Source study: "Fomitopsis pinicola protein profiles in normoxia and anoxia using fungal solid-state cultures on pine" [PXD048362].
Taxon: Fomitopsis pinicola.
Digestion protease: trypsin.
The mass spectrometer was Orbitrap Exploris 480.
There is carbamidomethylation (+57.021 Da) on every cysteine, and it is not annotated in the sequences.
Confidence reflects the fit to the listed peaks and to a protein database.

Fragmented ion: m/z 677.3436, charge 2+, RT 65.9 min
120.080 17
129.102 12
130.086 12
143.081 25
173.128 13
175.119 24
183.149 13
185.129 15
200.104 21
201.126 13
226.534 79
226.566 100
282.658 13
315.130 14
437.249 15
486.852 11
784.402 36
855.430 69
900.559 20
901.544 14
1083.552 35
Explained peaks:
m/z 175.119: y_1 +R
m/z 437.249: y_3 +YV
m/z 784.402: y_6 +AFE
m/z 855.430: y_7 +A
m/z 1083.552: y_9 +DI
m/z 143.081: b_2 +AA
m/z 200.104: b_3 +G
m/z 185.129: int IA
m/z 315.130: int AGAD
m/z 120.080: immonium F
Interpretation: AAGADIAAFEYVR
Confidence in the match: 99%
Molecular formula: C61H92N16O19; Calculated mass: 1352.6725 Da; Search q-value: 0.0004; From protein: SLY1 protein (FOMPIDRAFT_100248, S8FTQ7); Residues: 504-516; Order not fixed by the main ion series: D5-I6, A8-E10, Y11-V12